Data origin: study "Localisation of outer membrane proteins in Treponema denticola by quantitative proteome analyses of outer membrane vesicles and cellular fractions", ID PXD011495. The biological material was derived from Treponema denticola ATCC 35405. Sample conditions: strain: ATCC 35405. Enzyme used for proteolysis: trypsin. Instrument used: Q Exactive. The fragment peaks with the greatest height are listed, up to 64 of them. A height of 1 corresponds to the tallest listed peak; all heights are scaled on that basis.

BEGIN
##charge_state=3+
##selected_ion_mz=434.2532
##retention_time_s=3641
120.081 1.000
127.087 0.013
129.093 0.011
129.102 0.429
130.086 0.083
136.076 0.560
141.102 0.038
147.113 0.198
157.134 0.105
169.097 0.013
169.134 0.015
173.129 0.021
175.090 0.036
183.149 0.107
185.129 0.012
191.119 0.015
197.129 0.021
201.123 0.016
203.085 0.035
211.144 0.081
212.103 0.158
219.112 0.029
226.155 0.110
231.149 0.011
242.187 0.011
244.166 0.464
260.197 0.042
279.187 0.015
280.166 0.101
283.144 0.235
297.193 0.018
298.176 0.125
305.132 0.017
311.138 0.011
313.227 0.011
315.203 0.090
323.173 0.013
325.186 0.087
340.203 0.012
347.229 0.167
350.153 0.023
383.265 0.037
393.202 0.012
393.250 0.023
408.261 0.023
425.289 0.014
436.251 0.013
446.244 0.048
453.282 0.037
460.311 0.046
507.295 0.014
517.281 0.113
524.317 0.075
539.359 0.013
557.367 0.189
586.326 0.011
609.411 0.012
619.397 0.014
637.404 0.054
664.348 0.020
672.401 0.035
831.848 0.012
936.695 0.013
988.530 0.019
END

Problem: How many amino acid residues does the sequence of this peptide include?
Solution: A total of 12 residues.

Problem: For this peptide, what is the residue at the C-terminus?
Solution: K, that is, lysine.

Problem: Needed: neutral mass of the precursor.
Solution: It comes to 1299.738 Da, via (m/z − 1.00728) × 3.

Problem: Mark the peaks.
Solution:
120.081	imm(F)
129.102	y1-18
130.086	y1-17
141.102	AP-28 internal
147.113	y1
157.134	a2
169.097	AP internal
175.090	AM-28 internal
185.129	b2
191.119	FA-28 internal
197.129	b4-17^2
203.085	AM internal
212.103	PN internal
219.112	FA internal
226.155	y2-18
242.187	LK internal
244.166	y2
297.193	y3-18
298.176	y3-17
313.227	b3
315.203	y3
325.186	PNI internal
350.153	FAM internal
393.250	b4-17
446.244	y4
453.282	LKPN internal
507.295	b5-17
517.281	y5
524.317	b5
609.411	a6
619.397	b6-18
637.404	b6
664.348	y6
988.530	y9

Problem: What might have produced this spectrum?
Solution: ALKPNIFAMAPK (confidence 0.99)

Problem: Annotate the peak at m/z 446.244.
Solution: The peak at m/z 446.244 is the ion y4, which here means the last 4 residues (MAPK), charge 1+.